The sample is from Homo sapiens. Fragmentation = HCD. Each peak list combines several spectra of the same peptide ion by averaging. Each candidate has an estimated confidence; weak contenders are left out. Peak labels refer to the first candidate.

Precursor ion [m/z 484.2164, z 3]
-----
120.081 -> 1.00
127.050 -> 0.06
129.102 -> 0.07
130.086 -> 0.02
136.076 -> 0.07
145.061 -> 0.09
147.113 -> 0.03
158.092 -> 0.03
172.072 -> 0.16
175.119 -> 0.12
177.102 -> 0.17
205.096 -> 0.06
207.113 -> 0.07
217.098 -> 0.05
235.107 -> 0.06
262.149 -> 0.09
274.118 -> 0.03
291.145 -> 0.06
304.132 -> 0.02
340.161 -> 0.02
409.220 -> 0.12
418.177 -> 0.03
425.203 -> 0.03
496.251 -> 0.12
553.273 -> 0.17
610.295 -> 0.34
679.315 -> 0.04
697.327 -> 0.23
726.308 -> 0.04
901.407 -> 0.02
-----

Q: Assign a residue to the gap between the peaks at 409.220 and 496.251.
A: They sit 87.031 apart, and that matches serine (S) (residue mass 87.032).

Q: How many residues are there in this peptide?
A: The peptide is 16 residues long.

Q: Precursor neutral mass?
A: Evaluating 3 × (m/z − 1.00728) gives 1449.627 Da.

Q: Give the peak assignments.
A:
  175.119 y1
  262.149 y2
  409.220 y3
  496.251 y4
  553.273 y5
  610.295 y6
  697.327 y7
  172.072 b3
  158.092 y1-NH3
  679.315 y7-H2O
  340.161 y7-H2O²⁺
  127.050 internal-SG-H2O
  145.061 internal-SG
  177.102 internal-GF-CO
  205.096 internal-GF
  207.113 internal-FS-CO
  217.098 internal-FS-H2O
  235.107 internal-FS
  120.081 imm(F)

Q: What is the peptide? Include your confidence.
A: GGGFSSGGFSGGSFSR
Confidence in the match: 0.99
Close rivals: none close

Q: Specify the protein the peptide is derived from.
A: Keratin, type I cytoskeletal 10 (KRT10, P13645), residues 44 to 59.

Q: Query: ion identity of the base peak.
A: The ion imm(F) gives the peak at m/z 120.081; it corresponds to the immonium ion of phenylalanine.

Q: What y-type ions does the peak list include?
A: y1, y2, y3, y4, y5, y6 and y7.

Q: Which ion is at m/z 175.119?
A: The signal at m/z 175.119 corresponds to y1, namely the last residue (R), charge 1+.